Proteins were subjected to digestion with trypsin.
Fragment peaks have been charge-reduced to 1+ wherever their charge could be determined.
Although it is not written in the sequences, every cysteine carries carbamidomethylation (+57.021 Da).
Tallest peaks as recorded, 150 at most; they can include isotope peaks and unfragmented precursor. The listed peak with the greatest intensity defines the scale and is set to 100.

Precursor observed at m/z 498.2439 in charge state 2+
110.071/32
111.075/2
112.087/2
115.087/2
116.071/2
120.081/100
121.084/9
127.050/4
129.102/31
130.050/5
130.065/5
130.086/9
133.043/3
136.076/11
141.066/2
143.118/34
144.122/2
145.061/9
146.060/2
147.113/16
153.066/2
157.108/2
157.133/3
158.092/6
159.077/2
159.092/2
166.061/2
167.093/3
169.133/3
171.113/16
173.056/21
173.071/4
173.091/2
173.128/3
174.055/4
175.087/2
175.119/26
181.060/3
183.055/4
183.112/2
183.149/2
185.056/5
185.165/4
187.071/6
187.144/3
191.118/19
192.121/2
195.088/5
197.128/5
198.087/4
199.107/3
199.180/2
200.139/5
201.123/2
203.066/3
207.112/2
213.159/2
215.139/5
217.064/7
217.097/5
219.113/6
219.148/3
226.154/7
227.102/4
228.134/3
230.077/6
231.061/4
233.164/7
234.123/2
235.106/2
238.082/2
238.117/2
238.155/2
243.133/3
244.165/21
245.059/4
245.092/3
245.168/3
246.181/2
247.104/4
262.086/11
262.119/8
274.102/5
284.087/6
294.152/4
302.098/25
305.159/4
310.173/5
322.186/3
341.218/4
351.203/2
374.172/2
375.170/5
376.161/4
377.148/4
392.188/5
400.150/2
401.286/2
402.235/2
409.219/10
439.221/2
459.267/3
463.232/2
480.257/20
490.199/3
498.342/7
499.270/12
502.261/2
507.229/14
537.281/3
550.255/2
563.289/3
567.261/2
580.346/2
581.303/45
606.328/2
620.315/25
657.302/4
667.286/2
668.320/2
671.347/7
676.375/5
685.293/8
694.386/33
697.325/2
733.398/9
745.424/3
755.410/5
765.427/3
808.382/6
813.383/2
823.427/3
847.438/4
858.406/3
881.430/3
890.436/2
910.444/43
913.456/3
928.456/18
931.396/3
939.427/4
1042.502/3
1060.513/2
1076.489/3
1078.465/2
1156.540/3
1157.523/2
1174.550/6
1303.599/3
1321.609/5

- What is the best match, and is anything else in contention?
  DGELTASFR
Estimated probability: 0.99

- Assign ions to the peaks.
  * 112.087 = R-NH3 immonium
* 120.081 = F immonium
* 121.084 = F immonium M+1
* 145.061 = a2
* 157.108 = y1-H2O
* 158.092 = y1-NH3
* 173.056 = b2
* 175.119 = y1
* 274.102 = a3
* 284.087 = b3-H2O
* 302.098 = b3
* 305.159 = y2-NH3
* 322.186 = y2
* 392.188 = y3-NH3
* 409.219 = y3
* 463.232 = y4-NH3
* 480.257 = y4
* 563.289 = y5-H2O
* 581.303 = y5
* 676.375 = y6-H2O
* 694.386 = y6
* 823.427 = y7